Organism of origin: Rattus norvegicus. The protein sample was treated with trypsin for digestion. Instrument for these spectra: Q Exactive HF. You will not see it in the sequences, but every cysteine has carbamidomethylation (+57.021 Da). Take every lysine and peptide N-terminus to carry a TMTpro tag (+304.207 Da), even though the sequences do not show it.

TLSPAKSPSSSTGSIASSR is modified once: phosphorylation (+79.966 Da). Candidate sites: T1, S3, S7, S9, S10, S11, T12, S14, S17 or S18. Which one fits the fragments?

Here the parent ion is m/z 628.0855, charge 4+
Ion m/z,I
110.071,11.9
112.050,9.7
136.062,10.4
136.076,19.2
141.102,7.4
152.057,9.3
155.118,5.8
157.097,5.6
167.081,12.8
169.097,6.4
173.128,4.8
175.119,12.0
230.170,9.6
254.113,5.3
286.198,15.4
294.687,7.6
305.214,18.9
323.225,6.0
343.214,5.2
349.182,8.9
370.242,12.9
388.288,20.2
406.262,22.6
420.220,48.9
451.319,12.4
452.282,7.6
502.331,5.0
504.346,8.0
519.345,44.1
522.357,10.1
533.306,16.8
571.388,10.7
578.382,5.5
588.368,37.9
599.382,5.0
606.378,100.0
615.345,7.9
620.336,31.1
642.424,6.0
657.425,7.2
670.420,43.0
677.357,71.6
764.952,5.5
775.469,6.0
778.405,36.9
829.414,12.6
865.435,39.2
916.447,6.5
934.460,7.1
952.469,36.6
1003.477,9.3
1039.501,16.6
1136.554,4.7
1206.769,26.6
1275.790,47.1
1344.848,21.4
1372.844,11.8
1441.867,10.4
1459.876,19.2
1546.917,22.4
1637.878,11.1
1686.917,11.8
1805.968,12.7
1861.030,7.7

Placement on S7 fits y11 at 1039.501 and y12 at 1136.554; placement on S9 does not. Placement on S7 fits y11 at 1039.501 and y12 at 1136.554; placement on S10 does not. S7 fits b3 at 606.378 and b6 at 1206.769; the alternative, S3, fails to. The modification is placed on S7, which gives TLSPAKS(ph)PSSSTGSIASSR.

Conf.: 0.99
Ion assignments: y1 175.12, y3 349.18, y4 420.22, y5 533.31, y6 620.34, y7 677.36, y8 778.41, y9 865.44, y10 952.47, y11 1039.50, y12 1136.55, b1 406.26, b2 519.35, b3 606.38, b6 1206.77, y10-18 934.46, y14-98 1637.88, y16-98 1805.97, b3-18 588.37, b7-98 1275.79, b8-98 1372.84, b9-98 1459.88, b10-98 1546.92, a3 578.38, internal PA-28 141.10, internal PA 169.10, internal AK 504.35, intact tag 305.21